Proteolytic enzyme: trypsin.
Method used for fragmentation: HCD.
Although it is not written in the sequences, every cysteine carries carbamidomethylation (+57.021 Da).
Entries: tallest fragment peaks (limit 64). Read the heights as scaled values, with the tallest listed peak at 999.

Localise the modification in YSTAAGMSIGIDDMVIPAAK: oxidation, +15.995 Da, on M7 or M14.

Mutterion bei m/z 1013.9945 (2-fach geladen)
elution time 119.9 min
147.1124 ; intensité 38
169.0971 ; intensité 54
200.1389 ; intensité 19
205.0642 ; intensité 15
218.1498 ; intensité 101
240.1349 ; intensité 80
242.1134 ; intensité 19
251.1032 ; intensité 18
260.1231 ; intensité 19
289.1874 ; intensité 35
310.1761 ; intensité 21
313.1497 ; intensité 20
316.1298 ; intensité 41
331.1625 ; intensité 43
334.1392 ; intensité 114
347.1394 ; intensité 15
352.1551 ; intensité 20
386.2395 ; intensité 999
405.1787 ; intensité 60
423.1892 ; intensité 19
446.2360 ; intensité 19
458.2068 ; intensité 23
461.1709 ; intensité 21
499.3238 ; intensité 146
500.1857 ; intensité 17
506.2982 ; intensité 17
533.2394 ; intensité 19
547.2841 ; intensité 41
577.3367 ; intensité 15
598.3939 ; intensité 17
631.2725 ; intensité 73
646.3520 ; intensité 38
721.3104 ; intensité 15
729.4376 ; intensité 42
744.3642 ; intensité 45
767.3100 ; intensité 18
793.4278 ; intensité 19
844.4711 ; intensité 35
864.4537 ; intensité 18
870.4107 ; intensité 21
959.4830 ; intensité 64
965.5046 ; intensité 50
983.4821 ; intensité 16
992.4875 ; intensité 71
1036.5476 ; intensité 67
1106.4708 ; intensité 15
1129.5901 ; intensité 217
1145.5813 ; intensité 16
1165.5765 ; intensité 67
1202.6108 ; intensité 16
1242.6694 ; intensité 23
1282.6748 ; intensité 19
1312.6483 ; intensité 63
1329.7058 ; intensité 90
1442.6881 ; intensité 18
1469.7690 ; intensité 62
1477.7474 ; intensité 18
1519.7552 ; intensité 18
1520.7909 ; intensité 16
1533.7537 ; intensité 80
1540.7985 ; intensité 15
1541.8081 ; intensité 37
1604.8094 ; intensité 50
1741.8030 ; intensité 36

Checked against y9+ at 959.4830, y11+ at 1129.5901 and y13+ at 1329.7058: M7 fits, no fit for M14. site: M7 | peptide: YSTAAGM(ox)SIGIDDMVIPAAK.

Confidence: 99%
Ions assigned: 147.11 -> y1+; 218.15 -> y2+; 289.19 -> y3+; 386.24 -> y4+; 499.32 -> y5+; 598.39 -> y6+; 729.44 -> y7+; 844.47 -> y8+; 959.48 -> y9+; 1129.59 -> y11+; 1242.67 -> y12+; 1329.71 -> y13+; 1533.75 -> y15+; 1604.81 -> y16+; 251.10 -> b2+; 352.16 -> b3+; 423.19 -> b4+; 200.14 -> y2-H2O+; 1469.77 -> y15-CH4SO+; 1540.80 -> y16-CH4SO+; 334.14 -> b3-H2O+; 405.18 -> b4-H2O+; 533.24 -> b6-H2O+; 721.31 -> b8-CH4SO+; 767.31 -> b8-H2O+; 169.10 -> int. PA; 205.06 -> int. GM(ox); 240.13 -> int. PAA; 242.11 -> int. STA-H2O; 260.12 -> int. STA; 331.16 -> int. STAA; 347.14 -> int. AAGM(ox); 461.17 -> int. DDMV